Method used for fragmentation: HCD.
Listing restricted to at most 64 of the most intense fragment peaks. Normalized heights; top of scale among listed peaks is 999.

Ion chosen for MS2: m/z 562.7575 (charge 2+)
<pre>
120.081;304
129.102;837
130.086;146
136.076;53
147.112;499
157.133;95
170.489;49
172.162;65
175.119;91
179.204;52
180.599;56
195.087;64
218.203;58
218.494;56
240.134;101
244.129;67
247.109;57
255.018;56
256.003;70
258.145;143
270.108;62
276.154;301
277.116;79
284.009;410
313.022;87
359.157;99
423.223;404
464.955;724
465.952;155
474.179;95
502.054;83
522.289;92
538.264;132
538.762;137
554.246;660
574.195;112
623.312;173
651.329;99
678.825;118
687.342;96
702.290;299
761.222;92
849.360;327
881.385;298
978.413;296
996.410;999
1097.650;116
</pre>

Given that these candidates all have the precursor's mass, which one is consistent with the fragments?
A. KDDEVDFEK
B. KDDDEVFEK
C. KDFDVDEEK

Pick B, KDDDEVFEK. Matching the b and y ions to the spectrum gives 10 for A, 13 for B and 7 for C.

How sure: 99%
Fragment assignments:
120.08: imm. F
129.10: y1-H2O
130.09: y1-NH3
147.11: y1
244.13: b2
258.15: y2-H2O
276.15: y2
277.12: int FE
359.16: b3
423.22: y3
474.18: b4
522.29: y4
554.25: parent-NH3++
651.33: y5
702.29: b6
849.36: b7
881.39: y7
978.41: b8
996.41: y8